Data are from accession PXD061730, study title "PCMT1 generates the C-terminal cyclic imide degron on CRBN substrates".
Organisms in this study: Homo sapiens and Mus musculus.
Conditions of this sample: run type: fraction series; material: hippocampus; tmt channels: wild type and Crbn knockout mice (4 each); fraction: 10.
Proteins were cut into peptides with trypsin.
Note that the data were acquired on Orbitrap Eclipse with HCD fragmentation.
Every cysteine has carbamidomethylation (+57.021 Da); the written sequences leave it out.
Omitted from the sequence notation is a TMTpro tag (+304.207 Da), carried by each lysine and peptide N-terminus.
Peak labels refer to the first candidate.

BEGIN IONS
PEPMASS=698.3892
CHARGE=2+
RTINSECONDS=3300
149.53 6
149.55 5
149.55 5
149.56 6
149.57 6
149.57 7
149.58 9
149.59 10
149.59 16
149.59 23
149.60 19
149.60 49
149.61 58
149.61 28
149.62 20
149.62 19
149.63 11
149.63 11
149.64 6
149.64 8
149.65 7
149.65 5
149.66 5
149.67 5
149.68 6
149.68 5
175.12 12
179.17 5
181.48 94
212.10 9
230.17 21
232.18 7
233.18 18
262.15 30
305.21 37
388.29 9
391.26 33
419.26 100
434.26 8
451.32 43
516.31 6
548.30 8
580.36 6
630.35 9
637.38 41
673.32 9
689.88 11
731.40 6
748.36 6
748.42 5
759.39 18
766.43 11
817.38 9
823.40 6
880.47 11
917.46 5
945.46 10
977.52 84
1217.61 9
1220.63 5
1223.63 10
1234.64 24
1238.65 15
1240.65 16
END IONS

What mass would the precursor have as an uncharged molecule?
1394.764 Da, obtained as 2 × (m/z − 1.00728).

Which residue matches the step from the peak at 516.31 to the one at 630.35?
The peaks are 114.04 apart, matching asparagine (N) with residue mass 114.04.

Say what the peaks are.
451.32 y1 +K
580.36 y2 +E
637.38 y3 +G
766.43 y4 +E
880.47 y5 +N
977.52 y6 +P
419.26 b1 +N
516.31 b2 +P
630.35 b3 +N
759.39 b4 +E
945.46 b6 +GE
748.42 y4-H2O
391.26 a1
731.40 a4
917.46 a6
689.88 precursor-NH3++
305.21 tag ion

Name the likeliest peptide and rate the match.
NPNEGEK
Reliability: firm

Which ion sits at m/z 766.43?
At m/z 766.43: y4, corresponding to the last 4 residues (EGEK), charge 1+.

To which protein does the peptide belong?
DnaJ homolog subfamily A member 1 (DNAJA1, P31689, Homo sapiens), residues 38 to 44; the same sequence is also encoded elsewhere (other genes: 1).

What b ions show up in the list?
b1, b2, b3, b4 and b6.